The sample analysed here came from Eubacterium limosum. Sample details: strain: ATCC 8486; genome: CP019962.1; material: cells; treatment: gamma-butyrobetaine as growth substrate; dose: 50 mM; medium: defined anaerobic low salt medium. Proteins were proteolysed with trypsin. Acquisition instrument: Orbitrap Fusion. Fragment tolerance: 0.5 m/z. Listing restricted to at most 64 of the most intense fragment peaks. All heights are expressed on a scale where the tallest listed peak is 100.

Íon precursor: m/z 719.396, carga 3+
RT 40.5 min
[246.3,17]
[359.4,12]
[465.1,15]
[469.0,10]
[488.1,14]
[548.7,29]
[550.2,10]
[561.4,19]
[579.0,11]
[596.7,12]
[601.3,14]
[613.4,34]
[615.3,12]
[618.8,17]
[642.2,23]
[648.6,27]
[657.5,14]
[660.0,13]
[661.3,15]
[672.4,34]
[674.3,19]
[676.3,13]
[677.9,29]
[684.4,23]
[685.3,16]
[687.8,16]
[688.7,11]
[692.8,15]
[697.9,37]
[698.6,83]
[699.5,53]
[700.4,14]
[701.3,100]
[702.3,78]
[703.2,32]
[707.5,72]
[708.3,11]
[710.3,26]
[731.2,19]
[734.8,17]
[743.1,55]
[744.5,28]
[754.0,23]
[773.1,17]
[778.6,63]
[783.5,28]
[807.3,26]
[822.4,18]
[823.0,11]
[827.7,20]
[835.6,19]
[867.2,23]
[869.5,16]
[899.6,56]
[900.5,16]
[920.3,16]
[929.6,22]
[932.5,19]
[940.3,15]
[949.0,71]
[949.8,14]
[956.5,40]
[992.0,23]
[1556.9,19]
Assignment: TEGLLVGISSGAAAWAAIELAR
Confidence in the match: good
Formula: C96H158N26O30
Calculated monoisotopic mass: 2155.1637 Da
Intensity explained: 36%
Bonds covered: 12 of 21
Order not shown by the fragments: T1-L5, G7-I8, S9-A13
Marked peaks:
246.3  y2
359.4  y3
488.1  y4
579.0  b13(2+)
601.3  y5
613.4  b6
672.4  y6
687.8  y14(2+)
698.6  b15-H2O(2+)
707.5  b15(2+)
743.1  b16(2+)
778.6  b17(2+)
783.5  b8
822.4  y17(2+)
899.6  b19(2+)
929.6  y8
956.5  b20(2+)
992.0  b21(2+)